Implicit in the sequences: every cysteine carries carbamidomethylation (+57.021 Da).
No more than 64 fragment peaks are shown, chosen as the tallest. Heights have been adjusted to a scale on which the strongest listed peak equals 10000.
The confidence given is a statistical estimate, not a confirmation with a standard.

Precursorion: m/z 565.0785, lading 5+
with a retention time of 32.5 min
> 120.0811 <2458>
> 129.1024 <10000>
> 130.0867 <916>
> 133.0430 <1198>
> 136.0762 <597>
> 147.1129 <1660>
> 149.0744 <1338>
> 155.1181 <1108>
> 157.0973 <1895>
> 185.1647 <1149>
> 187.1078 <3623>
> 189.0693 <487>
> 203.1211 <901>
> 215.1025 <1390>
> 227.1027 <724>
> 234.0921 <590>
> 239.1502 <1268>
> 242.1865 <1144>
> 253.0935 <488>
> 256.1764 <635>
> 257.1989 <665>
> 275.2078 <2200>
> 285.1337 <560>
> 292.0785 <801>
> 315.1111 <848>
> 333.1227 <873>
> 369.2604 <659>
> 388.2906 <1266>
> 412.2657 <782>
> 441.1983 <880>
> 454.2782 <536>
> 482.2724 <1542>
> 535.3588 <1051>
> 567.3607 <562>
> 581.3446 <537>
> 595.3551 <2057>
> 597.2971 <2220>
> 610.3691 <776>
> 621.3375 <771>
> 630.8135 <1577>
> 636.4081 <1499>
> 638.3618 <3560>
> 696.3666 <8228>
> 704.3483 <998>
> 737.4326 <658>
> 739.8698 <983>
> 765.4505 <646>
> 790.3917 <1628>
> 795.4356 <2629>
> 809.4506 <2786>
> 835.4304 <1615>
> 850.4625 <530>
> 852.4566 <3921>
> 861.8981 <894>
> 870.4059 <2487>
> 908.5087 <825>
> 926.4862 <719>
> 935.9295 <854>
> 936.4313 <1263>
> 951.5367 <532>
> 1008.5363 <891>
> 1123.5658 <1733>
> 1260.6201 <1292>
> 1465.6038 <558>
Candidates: {"[Carbamyl]-LVRPEVDVMCTAFHDNEETFLKK": "90%"}
Mods: carbamylation on the N-terminus | Calculated monoisotopic mass: 2820.3575 Da | Error: -0.5 ppm | Share of listed intensity explained: 68% | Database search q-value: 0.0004 | Taxon: Homo sapiens | Precursor neutral mass: 2820.356 Da
Explained peaks:
immonium F 120.0811
a1 129.1024
y1-NH3 130.0867
immonium C(cam) 133.0430
y1 147.1129
b1 157.0973
VD-CO internal 187.1078
VD internal 215.1025
PE internal 227.1027
LK internal 242.1865
HD internal 253.0935
VR internal 256.1764
y2-H2O 257.1989
y2 275.2078
FH internal 285.1337
MC internal 292.0785
CTA-H2O internal 315.1111
CTA internal 333.1227
y3 388.2906
b3 412.2657
PEVD internal 441.1983
VRPE internal 482.2724
y4 535.3588
a5 610.3691
b5-NH3 621.3375
y10²⁺ 630.8135
y5 636.4081
b5 638.3618
y11²⁺ 704.3483
b6 737.4326
y12²⁺ 739.8698
y6 765.4505
y13²⁺ 790.3917
b7-NH3 835.4304
b7 852.4566
y14-NH3²⁺ 861.8981
y14²⁺ 870.4059
y15²⁺ 935.9295
y15²⁺ 13C 936.4313
y8 1008.5363
y9 1123.5658
y10 1260.6201

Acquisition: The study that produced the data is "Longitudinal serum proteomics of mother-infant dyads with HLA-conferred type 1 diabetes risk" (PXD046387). This sample is of Homo sapiens origin. Digestion protease: trypsin. Acquired on Q Exactive HF with HCD.